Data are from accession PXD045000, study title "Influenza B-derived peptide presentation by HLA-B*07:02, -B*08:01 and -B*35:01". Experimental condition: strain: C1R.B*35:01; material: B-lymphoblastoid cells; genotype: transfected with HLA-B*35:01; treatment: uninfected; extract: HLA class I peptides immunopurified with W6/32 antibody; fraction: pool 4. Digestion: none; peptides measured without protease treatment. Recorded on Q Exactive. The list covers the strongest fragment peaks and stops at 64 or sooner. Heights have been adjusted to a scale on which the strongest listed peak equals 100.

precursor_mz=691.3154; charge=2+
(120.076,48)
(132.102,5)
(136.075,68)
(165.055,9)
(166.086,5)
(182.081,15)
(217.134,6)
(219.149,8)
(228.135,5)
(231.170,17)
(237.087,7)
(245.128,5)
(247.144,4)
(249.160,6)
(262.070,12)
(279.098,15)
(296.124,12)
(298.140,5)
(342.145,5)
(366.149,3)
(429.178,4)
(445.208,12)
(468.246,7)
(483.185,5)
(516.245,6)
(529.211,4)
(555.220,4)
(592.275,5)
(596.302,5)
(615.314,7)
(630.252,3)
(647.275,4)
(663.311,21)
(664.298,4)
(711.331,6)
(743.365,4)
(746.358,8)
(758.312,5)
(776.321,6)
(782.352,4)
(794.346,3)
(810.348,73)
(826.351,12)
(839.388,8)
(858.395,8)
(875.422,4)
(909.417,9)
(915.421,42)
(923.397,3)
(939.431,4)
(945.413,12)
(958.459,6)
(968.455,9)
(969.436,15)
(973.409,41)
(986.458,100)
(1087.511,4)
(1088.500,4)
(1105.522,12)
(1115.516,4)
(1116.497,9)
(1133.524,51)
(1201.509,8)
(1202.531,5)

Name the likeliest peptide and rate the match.
FPAEFAM[+15.9949]YLNY
ID confidence: 0.99
Competing matches: none

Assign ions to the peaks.
182.081 [y1], 296.124 [y2], 245.128 [b2], 445.208 [b4], 592.275 [b5], 663.311 [b6], 810.348 [b7], 973.409 [b8], 279.098 [y2-NH3], 909.417 [b8-CH4SO], 217.134 [a2], 782.352 [a7], 945.413 [a8], 298.140 [internal-PAE], 366.149 [internal-FAM[+15.9949]], 516.245 [internal-PAEFA], 529.211 [internal-FAM[+15.9949]Y], 136.075 [Y immonium]

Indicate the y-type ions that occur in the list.
y1 and y2.

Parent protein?
Casein kinase I isoform alpha-like (CSNK1A1L, Q8N752), residues 252 to 262 (shared; other genes: 1).

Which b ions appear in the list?
b2, b4, b5, b6, b7 and b8.

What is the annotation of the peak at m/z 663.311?
The ion b6 accounts for m/z 663.311: the first 6 residues (FPAEFA), charge 1+.